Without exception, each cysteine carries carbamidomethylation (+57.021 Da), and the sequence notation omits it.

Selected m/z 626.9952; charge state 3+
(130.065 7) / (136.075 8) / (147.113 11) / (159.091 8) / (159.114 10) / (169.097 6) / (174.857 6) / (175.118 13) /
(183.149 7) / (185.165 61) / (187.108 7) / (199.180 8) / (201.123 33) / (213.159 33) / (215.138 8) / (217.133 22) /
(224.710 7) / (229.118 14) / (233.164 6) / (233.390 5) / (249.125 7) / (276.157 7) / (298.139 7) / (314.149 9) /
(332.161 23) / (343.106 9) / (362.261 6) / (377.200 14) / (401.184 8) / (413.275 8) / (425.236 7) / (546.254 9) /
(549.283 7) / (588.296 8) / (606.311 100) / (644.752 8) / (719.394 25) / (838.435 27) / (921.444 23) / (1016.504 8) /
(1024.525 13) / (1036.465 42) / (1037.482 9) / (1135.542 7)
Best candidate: VIISPFSVDSDIGTATEK - 0.99
Formula: C83H135N19O30 | Theoretical neutral mass: 1877.9622 Da | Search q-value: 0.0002 | Neutral mass: 1877.964 Da | Order not fixed by the main ion series: V1-I2, I3-S4, P5-S7, S10-D11, T14-A15
Annotation:
m/z 147.11: y(1)
m/z 276.16: y(2)
m/z 377.20: y(3)
m/z 549.28: y(5)
m/z 606.31: y(6)
m/z 719.39: y(7)
m/z 921.44: y(9)
m/z 1036.47: y(10)
m/z 1135.54: y(11)
m/z 213.16: b(2)
m/z 413.28: b(4)
m/z 588.30: y(6)-H2O
m/z 185.17: a(2)
m/z 159.11: int SV-CO
m/z 169.10: int SV-H2O
m/z 187.11: int SV
m/z 201.12: int IS
m/z 229.12: int DI
m/z 314.15: int SPF-H2O
m/z 332.16: int SPF
m/z 546.25: int PFSVD

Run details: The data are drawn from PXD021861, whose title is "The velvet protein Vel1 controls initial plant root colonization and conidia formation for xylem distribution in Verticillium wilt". The material is from Verticillium dahliae JR2. Conditions of this sample: strain: JR2; material: mycelium; medium: potato dextrose medium; time: 72 h growth; extract: GFP-Trap affinity pull-down. Digestion was done with trypsin. Spectra were acquired on Q Exactive HF. Processing: isotope clusters collapsed and converted to charge 1; other peaks left as measured.